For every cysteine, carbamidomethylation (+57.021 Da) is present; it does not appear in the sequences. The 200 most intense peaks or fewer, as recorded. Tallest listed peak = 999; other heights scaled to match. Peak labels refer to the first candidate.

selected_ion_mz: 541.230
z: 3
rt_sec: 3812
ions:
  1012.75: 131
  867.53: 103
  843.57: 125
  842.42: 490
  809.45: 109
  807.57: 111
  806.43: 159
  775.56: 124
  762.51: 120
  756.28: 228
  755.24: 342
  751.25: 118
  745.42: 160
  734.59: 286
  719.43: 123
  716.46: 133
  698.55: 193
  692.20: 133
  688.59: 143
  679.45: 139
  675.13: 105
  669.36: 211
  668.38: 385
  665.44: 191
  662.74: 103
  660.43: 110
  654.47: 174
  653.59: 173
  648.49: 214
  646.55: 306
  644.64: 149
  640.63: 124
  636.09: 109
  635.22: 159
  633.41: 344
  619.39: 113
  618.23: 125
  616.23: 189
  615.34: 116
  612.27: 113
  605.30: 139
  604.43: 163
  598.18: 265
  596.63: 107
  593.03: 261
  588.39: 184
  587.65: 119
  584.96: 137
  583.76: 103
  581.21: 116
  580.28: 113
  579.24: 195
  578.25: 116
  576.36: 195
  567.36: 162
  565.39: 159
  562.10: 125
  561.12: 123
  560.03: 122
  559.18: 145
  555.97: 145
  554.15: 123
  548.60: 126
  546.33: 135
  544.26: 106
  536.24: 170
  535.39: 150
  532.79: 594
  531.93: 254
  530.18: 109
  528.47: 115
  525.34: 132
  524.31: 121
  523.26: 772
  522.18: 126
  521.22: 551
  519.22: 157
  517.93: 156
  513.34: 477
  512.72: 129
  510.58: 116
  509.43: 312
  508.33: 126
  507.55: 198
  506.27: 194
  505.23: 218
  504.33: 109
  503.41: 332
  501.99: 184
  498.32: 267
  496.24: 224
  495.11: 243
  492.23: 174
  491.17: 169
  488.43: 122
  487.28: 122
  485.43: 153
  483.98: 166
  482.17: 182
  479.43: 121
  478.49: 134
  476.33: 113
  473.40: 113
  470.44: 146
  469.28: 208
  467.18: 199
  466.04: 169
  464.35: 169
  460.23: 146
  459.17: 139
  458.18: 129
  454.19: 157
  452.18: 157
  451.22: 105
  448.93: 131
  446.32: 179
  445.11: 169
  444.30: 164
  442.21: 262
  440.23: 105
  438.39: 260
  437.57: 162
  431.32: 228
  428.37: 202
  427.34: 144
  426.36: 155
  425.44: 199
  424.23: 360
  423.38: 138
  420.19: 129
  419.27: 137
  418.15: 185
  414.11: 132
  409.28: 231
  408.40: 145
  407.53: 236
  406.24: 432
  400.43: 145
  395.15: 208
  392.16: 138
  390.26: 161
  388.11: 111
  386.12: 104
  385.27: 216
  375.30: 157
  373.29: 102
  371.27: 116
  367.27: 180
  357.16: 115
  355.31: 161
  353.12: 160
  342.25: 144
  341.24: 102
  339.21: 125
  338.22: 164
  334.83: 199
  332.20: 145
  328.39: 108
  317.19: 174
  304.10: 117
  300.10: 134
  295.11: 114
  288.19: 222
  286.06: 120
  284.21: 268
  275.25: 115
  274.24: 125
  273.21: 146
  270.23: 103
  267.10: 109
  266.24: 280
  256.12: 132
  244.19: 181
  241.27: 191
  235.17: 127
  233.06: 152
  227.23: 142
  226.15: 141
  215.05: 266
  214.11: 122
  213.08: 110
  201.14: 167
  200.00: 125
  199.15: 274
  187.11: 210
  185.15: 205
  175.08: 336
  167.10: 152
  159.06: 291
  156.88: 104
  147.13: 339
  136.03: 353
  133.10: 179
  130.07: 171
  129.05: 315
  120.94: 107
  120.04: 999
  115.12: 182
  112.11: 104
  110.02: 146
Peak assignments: 406.24 is y3 +ACR, 521.22 is y4 +D, 668.38 is y5 +F, 755.24 is y6 +S, 842.42 is y7 +S, 633.41 is b6, 147.13 is a2, 175.08 is y1 or b2, 120.04 is F immonium, 522.18 is y4 13C, 669.36 is y5 13C, 843.57 is y7 13C
Best match: SSCLNAFSSFDACR [very high, 99%]
PTMs: only the fixed ones
Calculated mass: 1620.6661 Da

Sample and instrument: Origin (species): Toxoplasma gondii. Cryo-EM structures of the Toxoplasma gondii conoid complexes were determined and conoid proteins identified. Proteomics of isolated conoid preparations (gel-separated, pooled sections) supported protein identification; a single run is deposited. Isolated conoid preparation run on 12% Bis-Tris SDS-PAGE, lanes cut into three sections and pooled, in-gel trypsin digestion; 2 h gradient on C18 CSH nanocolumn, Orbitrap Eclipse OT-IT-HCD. Enzyme: trypsin. For these measurements the instrument was Orbitrap Eclipse. Fragment masses are of low resolution, good to about 0.5 m/z.